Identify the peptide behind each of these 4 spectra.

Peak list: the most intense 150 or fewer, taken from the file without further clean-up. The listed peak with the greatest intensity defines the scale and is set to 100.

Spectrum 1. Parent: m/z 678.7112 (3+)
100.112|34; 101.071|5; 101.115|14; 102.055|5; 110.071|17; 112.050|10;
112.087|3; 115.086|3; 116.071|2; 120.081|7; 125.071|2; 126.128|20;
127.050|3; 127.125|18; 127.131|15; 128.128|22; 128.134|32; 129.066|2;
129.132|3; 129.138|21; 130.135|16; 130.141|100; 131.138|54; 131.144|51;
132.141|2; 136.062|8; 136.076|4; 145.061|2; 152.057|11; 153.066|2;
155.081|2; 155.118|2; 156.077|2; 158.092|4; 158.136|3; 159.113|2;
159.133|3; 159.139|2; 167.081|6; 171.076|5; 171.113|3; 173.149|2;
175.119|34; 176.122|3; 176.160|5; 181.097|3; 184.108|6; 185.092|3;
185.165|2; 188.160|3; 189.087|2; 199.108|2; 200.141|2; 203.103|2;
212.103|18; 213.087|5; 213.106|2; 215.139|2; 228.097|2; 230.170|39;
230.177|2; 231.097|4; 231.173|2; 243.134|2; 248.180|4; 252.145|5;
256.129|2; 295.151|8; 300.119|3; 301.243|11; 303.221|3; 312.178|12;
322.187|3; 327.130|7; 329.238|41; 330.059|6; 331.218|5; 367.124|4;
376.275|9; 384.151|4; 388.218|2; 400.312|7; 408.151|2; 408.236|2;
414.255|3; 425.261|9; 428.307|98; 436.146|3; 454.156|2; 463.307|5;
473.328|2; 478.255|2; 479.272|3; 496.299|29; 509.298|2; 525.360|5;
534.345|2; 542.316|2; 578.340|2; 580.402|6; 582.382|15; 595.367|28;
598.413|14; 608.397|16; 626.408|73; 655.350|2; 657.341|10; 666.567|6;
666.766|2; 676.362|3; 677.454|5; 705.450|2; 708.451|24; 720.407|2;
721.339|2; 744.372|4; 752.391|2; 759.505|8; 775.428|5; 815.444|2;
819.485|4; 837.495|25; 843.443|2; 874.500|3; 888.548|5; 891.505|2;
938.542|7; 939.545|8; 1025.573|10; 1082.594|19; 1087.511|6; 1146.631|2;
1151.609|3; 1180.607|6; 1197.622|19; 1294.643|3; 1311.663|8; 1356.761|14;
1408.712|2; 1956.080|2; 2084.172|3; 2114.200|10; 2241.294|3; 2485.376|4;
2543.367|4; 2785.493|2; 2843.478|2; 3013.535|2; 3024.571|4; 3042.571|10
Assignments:
mz,ion
175.119,y1
312.178,y2
425.261,y3
496.299,y4
595.367,y5
708.451,y6
938.542,y8
1025.573,y9
1082.594,y10
1311.663,y12
1408.712,y13
329.238,b1
428.307,b2
525.360,b3
626.408,b4
837.495,b6
1197.622,b10
158.092,y1-NH3
295.151,y2-NH3
408.236,y3-NH3
479.272,y4-NH3
578.340,y5-NH3
1294.643,y12-NH3
608.397,b4-H2O
705.450,b5-H2O
819.485,b6-H2O
1180.607,b10-NH3
301.243,a1
400.312,a2
598.413,a4
127.050,GS-H2O internal
145.061,GS internal
171.076,ST-H2O internal
171.113,VA internal
181.097,PT-H2O internal
184.108,PN-CO internal
189.087,ST internal
199.108,PT internal
203.103,TE-CO internal
212.103,PN internal
213.087,TE-H2O internal
215.139,EL-CO internal
231.097,TE internal
243.134,EL internal
322.187,ALH internal
327.130,PNN[Deamidated] internal
384.151,PNN[Deamidated]G internal
102.055,E immonium
110.071,H immonium
112.087,R-NH3 immonium
230.170,whole tag
126.128,reporter ion
127.125,reporter ion
127.131,reporter ion
128.128,reporter ion
128.134,reporter ion
129.132,reporter ion
129.138,reporter ion
130.135,reporter ion
130.141,reporter ion
131.138,reporter ion
131.144,reporter ion
132.141,reporter ion M+1
176.122,y1 M+1
213.106,PN internal M+1
231.173,whole tag M+1
939.545,y8 M+1
Possible sequences:
- [TMT6plex]-VVPTPNN[Deamidated]GSTELVALHR [99%]

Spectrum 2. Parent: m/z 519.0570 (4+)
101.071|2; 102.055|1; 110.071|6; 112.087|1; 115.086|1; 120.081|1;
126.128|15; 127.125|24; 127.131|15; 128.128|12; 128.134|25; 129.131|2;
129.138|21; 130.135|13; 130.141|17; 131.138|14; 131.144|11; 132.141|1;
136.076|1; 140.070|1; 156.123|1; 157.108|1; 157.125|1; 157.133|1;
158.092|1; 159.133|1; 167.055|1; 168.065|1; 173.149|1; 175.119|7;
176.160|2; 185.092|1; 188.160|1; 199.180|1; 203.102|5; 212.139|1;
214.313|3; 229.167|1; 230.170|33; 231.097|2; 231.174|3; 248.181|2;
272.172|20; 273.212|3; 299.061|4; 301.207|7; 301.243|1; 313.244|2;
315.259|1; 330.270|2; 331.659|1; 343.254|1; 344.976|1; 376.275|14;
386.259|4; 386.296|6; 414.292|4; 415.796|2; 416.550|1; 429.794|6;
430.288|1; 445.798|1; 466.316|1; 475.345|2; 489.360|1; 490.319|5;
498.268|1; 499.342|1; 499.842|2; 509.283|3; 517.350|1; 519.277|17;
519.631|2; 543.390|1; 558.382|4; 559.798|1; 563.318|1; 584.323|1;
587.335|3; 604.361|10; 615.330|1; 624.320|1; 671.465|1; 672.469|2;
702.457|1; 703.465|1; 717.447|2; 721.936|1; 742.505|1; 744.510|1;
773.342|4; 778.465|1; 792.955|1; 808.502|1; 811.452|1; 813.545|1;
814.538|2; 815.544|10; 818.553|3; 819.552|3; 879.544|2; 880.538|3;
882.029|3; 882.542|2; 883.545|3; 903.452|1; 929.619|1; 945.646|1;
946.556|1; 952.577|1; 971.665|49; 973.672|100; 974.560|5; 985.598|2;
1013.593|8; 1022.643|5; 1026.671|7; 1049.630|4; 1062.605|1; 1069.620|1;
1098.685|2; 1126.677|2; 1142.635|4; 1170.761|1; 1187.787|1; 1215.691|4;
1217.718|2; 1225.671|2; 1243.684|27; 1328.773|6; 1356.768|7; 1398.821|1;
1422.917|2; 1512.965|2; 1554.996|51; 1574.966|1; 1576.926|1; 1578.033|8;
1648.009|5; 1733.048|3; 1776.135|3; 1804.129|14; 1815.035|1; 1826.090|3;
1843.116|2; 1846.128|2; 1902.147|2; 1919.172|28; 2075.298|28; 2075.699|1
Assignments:
mz,ion
376.275,y1
490.319,y2
604.361,y3
717.447,y4
1187.787,y6
1843.116,y11
231.097,b2
773.342,b6
1243.684,b8
1356.768,b9
587.335,y3-NH3
1170.761,y6-NH3
1826.090,y11-NH3
1225.671,b8-H2O
203.102,a2
1215.691,a8
1328.773,a9
101.071,Q immonium
102.055,E immonium
112.087,R-NH3 immonium
230.170,whole tag
126.128,reporter ion
127.125,reporter ion
127.131,reporter ion
128.128,reporter ion
128.134,reporter ion
129.131,reporter ion
129.138,reporter ion
130.135,reporter ion
130.141,reporter ion
131.138,reporter ion
131.144,reporter ion
132.141,reporter ion M+1
231.174,whole tag M+1
Possible sequences:
- TEEREQIK[TMT6plex]LLNNK[TMT6plex] [90%]

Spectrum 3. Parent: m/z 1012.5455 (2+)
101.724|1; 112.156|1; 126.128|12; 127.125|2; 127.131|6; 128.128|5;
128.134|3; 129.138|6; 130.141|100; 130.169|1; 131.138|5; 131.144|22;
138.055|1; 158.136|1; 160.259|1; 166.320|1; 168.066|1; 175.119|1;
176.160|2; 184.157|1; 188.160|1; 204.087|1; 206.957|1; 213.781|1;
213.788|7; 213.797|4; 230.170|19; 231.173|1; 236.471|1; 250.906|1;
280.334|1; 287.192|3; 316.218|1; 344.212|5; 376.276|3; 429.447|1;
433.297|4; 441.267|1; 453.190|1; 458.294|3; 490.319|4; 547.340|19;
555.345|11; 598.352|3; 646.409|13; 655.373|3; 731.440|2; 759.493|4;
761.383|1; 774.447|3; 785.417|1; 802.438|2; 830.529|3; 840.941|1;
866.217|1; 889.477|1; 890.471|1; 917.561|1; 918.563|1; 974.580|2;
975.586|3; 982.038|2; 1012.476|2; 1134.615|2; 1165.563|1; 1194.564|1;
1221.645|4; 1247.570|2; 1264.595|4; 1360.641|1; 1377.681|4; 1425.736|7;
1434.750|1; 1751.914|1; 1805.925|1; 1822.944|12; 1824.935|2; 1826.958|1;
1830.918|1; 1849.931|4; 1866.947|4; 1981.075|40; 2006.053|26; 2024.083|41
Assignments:
mz,ion
376.276,y1
433.297,y2
490.319,y3
547.340,y4
646.409,y5
759.493,y6
830.529,y7
917.561,y8
974.580,y9
1134.615,y10
1221.645,y11
1425.736,y13
287.192,b1
344.212,b2
441.267,b3
316.218,a2
230.170,whole tag
126.128,reporter ion
127.125,reporter ion
127.131,reporter ion
128.128,reporter ion
128.134,reporter ion
129.138,reporter ion
130.141,reporter ion
131.138,reporter ion
131.144,reporter ion
231.173,whole tag M+1
918.563,y8 M+1
975.586,y9 M+1
Possible sequences:
- [TMT6plex]-GGPRGFSC[Carbamidomethyl]GSAIVGGGK[TMT6plex] picked at isotope +2 [90%]

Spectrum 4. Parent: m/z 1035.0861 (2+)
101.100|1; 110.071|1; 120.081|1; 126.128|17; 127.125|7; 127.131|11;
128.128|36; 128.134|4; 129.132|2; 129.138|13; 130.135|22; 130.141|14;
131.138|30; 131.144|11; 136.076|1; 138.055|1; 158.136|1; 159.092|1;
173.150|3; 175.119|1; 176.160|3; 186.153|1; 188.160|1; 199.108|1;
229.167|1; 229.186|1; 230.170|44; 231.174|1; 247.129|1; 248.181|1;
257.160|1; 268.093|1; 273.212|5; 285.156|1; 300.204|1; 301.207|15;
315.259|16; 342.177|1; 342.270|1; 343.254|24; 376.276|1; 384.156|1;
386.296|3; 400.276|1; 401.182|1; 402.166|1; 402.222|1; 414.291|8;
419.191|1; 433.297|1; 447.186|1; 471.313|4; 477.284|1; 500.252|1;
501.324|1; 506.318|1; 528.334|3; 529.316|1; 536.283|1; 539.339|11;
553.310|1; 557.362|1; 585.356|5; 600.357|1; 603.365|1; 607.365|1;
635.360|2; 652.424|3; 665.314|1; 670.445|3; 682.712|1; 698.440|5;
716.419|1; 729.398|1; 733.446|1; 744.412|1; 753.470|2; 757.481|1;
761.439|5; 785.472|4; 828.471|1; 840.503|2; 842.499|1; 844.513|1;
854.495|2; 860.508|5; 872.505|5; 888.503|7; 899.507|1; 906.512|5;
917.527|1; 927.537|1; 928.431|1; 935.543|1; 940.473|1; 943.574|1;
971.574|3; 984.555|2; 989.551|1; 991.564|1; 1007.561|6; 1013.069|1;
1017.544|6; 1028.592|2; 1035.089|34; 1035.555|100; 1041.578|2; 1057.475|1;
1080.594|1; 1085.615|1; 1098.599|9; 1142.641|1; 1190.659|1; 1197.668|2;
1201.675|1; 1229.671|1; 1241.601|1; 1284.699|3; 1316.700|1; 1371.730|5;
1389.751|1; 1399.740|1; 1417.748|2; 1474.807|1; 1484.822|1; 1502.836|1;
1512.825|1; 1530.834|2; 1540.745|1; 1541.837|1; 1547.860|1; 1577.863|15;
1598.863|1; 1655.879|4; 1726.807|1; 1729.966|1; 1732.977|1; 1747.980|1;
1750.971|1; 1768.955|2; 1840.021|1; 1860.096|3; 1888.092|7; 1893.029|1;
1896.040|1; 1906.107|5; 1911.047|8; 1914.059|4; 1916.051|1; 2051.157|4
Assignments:
mz,ion
539.339,y2
652.424,y3
753.470,y4
840.503,y5
927.537,y6
984.555,y7
1041.578,y8
1098.599,y9
1197.668,y10
1284.699,y11
1371.730,y12
1484.822,y13
1541.837,y14
1598.863,y15
1655.879,y16
1768.955,y17
301.207,b1
414.291,b2
471.313,b3
528.334,b4
585.356,b5
698.440,b6
785.472,b7
872.505,b8
971.574,b9
1028.592,b10
1085.615,b11
1142.641,b12
1229.671,b13
1316.700,b14
1417.748,b15
1530.834,b16
1888.092,b17
1080.594,y9-H2O
854.495,b8-H2O
1399.740,b15-H2O
1512.825,b16-H2O
935.543,b17-H2O 2+
273.212,a1
386.296,a2
557.362,a5
670.445,a6
757.481,a7
844.513,a8
943.574,a9
1201.675,a13
1389.751,a15
1502.836,a16
1860.096,a17
1035.089,p 2+
285.156,IGGG internal
136.076,Y immonium
230.170,whole tag
126.128,reporter ion
127.125,reporter ion
127.131,reporter ion
128.128,reporter ion
128.134,reporter ion
129.132,reporter ion
129.138,reporter ion
130.135,reporter ion
130.141,reporter ion
131.138,reporter ion
131.144,reporter ion
231.174,whole tag M+1
Possible sequences:
- [TMT6plex]-AIGGGLSSVGGGSSTIK[TMT6plex]Y [99%]

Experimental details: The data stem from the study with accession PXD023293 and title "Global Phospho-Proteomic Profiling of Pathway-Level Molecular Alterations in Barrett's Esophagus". The sample was taken from Homo sapiens. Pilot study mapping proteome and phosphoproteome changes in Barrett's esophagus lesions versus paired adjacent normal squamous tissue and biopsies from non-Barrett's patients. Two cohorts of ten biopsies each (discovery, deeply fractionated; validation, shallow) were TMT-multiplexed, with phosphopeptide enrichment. Proteins were digested with trypsin. For these measurements the instrument was Q Exactive HF-X. Processing: isotope clusters collapsed and converted to charge 1; other peaks left as measured.